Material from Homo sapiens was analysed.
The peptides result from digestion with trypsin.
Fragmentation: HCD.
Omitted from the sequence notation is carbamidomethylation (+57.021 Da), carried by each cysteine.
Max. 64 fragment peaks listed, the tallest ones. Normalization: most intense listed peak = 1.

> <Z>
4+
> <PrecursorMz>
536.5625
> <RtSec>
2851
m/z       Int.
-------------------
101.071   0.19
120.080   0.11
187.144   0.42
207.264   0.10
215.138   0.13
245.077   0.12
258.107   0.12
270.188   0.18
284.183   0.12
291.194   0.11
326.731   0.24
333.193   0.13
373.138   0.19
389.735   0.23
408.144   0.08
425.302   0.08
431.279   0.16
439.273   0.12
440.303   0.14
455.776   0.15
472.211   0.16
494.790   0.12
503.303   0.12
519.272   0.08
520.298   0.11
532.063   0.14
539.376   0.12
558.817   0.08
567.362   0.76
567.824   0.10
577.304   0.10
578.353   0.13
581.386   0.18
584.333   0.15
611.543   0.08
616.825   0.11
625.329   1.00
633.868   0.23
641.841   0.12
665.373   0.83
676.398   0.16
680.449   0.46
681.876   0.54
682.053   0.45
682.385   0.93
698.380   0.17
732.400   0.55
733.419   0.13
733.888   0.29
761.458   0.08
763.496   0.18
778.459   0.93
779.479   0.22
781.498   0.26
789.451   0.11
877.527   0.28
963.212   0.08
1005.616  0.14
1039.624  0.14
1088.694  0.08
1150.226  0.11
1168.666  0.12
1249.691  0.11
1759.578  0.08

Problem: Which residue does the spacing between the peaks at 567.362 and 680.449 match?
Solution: They sit 113.087 apart, and that matches leucine or isoleucine (L/I) (residue mass 113.084).

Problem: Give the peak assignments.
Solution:
431.279,y3
578.353,y4
665.373,y5
333.193,y5++
778.459,y6
389.735,y6++
877.527,y7
439.273,y7++
503.303,y8++
567.824,y9++
625.329,y10++
681.876,y11++
732.400,y12++
682.053,y17+++
567.362,b5
284.183,b5++
680.449,b6
781.498,b7
633.868,b11++
494.790,y8-NH3++
558.817,y9-H2O++
616.825,y10-NH3++
763.496,b7-H2O
1249.691,b11-NH3
532.063,precursor-H2O++++
187.144,internal TL-CO
215.138,internal TL
245.077,internal DE
373.138,internal DEQ
519.272,internal SFQR
101.071,imm Q
120.080,imm F
682.385,y17+++ isotope

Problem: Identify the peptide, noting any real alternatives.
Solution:
1) VPRTLLTLDEQVLSFQRK (0.99)

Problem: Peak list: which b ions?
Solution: b5, b6, b7 and b11.

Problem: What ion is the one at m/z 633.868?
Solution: Peak m/z 633.868 -> b11++: the first 11 residues (VPRTLLTLDEQ), charge 2+.

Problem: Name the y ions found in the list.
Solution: y3, y4, y5, y6, y7, y8, y9, y10, y11, y12 and y17.

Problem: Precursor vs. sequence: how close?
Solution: The error is +2.2 ppm relative to the theoretical m/z of 536.5613.